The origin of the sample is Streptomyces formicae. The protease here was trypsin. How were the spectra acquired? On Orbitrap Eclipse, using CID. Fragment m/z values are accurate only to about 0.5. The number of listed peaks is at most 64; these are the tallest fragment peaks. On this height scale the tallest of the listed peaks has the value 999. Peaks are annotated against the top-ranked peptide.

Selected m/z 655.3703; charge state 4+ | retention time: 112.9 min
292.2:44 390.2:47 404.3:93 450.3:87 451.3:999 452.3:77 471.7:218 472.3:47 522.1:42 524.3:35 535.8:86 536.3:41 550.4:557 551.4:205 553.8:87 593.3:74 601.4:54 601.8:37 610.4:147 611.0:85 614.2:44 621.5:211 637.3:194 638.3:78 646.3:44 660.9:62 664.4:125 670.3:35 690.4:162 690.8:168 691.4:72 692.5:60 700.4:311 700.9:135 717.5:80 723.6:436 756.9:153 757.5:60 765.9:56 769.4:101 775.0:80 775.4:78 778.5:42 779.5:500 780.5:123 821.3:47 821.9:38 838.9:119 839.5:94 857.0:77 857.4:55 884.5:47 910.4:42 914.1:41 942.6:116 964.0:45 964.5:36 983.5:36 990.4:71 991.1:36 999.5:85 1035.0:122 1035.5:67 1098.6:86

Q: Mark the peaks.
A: 451.3 y(1); 550.4 y(2); 779.5 b(4); 700.4 b(9)++; 471.7 b(5)++; 621.5 y(3); 756.9 b(10)++; 610.4 y(9)++; 664.4 b(3); 780.5 b(4) M+1; 1035.0 b(16)++ or y(16)++; 838.9 y(13)++; 942.6 b(5); 404.3 b(1); 553.8 y(8)++; 535.8 b(6)++; 999.5 b(15)++; 717.5 y(11)++; 775.0 y(12)++; 452.3 y(1) M+1; 857.0 b(12)++; 964.0 b(14)++

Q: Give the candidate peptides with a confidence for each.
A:
- (+304.21)-VFLDYQDDVLEALTAAVK(+304.21) [very strong]

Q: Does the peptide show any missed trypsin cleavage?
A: There are none.

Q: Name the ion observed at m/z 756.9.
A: The annotation at m/z 756.9 is b(10)++, which stands for the first 10 residues (VFLDYQDDVL), charge 2+.

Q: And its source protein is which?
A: Polyribonucleotide nucleotidyltransferase (pnp, A0A291QHG1), residues 259 to 276.